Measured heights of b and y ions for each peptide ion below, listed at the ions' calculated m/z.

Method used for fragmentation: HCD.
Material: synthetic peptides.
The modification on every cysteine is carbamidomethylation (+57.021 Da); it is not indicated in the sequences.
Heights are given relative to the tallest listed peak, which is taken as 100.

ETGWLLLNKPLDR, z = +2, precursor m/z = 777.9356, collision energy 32
175.119; 43 = y(1)
231.098; 6 = b(2)
288.119; 17 = b(3)
290.146; 4 = y(2)
371.714; 2 = y(6)++
403.230; 3 = y(3)
428.256; 5 = y(7)++
474.198; 18 = b(4)
484.798; 11 = y(8)++
500.283; 64 = y(4)
541.340; 16 = y(9)++
587.282; 21 = b(5)
628.378; 25 = y(5)
634.380; 9 = y(10)++
662.890; 19 = y(11)++
700.366; 12 = b(6)
713.414; 10 = y(12)++
742.421; 75 = y(6)
813.451; 2 = b(7)
855.505; 94 = y(7)
968.589; 100 = y(8)
1081.673; 67 = y(9)
1267.752; 5 = y(10)
1324.774; 13 = y(11)
1380.752; 3 = b(12)

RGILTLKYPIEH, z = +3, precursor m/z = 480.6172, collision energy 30
156.077; 92 = y(1)
248.132; 21 = y(4)++
271.176; 3 = b(5)++
285.119; 33 = y(2)
327.214; 8 = b(3)
329.663; 16 = y(5)++
393.711; 13 = y(6)++
398.203; 9 = y(3)
440.298; 28 = b(4)
473.298; 41 = b(8)++
495.256; 100 = y(4)
521.824; 7 = b(9)++
541.346; 58 = b(5)
578.366; 7 = b(10)++
642.887; 9 = b(11)++
654.430; 85 = b(6)
658.320; 59 = y(5)
782.525; 29 = b(7)
786.414; 16 = y(6)
899.499; 5 = y(7)
945.588; 10 = b(8)

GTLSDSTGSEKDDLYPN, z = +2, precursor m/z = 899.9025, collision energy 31
133.061; 4 = y(1)
230.114; 100 = y(2)
359.193; 1 = b(4)
393.177; 7 = y(3)
1063.490; 1 = b(11)
1137.506; 2 = y(10)
1293.544; 3 = b(13)
1406.628; 7 = b(14)
1569.692; 9 = b(15)

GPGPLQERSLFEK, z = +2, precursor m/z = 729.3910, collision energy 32
147.113; 62 = y(1)
155.081; 38 = b(2)
212.103; 25 = b(3)
276.155; 50 = y(2)
422.240; 12 = b(5)
423.224; 50 = y(3)
623.843; 100 = y(10)++
652.354; 75 = y(11)++
656.338; 50 = b(12)++
700.880; 62 = y(12)++
779.441; 25 = y(6)
908.484; 38 = y(7)
1035.558; 38 = b(10)
1036.542; 62 = y(8)
1149.626; 12 = y(9)
1182.627; 62 = b(11)
1246.679; 38 = y(10)
1303.700; 75 = y(11)
1311.669; 50 = b(12)

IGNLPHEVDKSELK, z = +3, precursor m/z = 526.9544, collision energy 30
147.113; 9 = y(1)
171.113; 12 = b(2)
260.197; 11 = y(2)
285.156; 17 = b(3)
381.201; 1 = b(7)++
389.239; 1 = y(3)
398.240; 2 = b(4)
476.271; 3 = y(4)
542.785; 14 = y(9)++
591.312; 66 = y(10)++
604.366; 6 = y(5)
647.854; 9 = y(11)++
660.333; 5 = b(12)++
704.875; 17 = y(12)++
716.875; 1 = b(13)++
719.393; 3 = y(6)
733.386; 100 = y(13)++
818.462; 4 = y(7)
947.504; 5 = y(8)
1084.563; 3 = y(9)
1181.616; 5 = y(10)

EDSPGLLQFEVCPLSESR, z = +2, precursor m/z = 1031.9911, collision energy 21
175.119; 8 = y(1)
262.151; 13 = y(2)
391.194; 8 = y(3)
478.226; 15 = y(4)
591.310; 3 = y(5)
599.267; 15 = b(6)
688.362; 46 = y(6)
712.351; 23 = b(7)
840.410; 23 = b(8)
848.393; 62 = y(7)
866.440; 100 = y(15)++
909.956; 32 = y(16)++
947.461; 18 = y(8)
967.470; 3 = y(17)++
987.478; 16 = b(9)
1076.504; 28 = y(9)
1116.521; 8 = b(10)
1215.589; 20 = b(11)
1223.573; 38 = y(10)
1351.631; 39 = y(11)
1375.620; 9 = b(12)
1464.715; 30 = y(12)
1672.789; 3 = b(15)
1888.863; 2 = b(17)

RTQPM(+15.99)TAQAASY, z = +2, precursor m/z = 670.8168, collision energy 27
182.081; 21 = y(1)
258.156; 2 = b(2)
269.113; 67 = y(2)
340.150; 10 = y(3)
366.179; 3 = b(6)++
386.215; 27 = b(3)
401.697; 7 = b(7)++
411.187; 5 = y(4)
465.727; 29 = b(8)++
501.245; 100 = b(9)++
536.764; 47 = b(10)++
539.246; 6 = y(5)
580.280; 31 = b(11)++
630.303; 7 = b(5)
731.350; 8 = b(6)
802.388; 25 = b(7)
930.446; 32 = b(8)
955.419; 8 = y(9)
1001.483; 29 = b(9)
1072.520; 61 = b(10)
1159.552; 8 = b(11)

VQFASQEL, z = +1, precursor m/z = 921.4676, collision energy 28
132.102; 7 = y(1)
228.134; 100 = b(2)
261.145; 12 = y(2)
375.203; 91 = b(3)
389.203; 18 = y(3)
446.240; 50 = b(4)
476.235; 20 = y(4)
533.272; 23 = b(5)
547.272; 10 = y(5)
661.330; 25 = b(6)
694.341; 34 = y(6)
790.373; 37 = b(7)
822.399; 4 = y(7)

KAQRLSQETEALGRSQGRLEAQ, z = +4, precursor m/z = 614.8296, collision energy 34
147.076; 20 = y(1)
200.139; 2 = b(2)
218.114; 4 = y(2)
342.711; 2 = b(6)++
406.741; 2 = b(7)++
471.262; 6 = b(8)++
521.786; 3 = b(9)++
523.622; 1 = b(14)+++
551.292; 6 = y(10)++
586.307; 4 = b(10)++
595.318; 2 = b(16)+++
607.834; 11 = y(11)++
614.326; 16 = b(17)+++
621.826; 3 = b(11)++
643.352; 32 = y(12)++
673.363; 2 = y(6)
707.873; 24 = y(13)++
710.373; 7 = y(19)+++
747.068; 4 = b(20)+++
753.060; 33 = y(20)+++
758.397; 32 = y(14)++
770.747; 10 = b(21)+++
776.739; 100 = y(21)+++
801.421; 3 = y(7)
822.919; 14 = y(15)++
886.948; 4 = y(16)++
888.453; 3 = y(8)
930.464; 4 = y(17)++
941.516; 2 = b(8)
987.006; 2 = y(18)++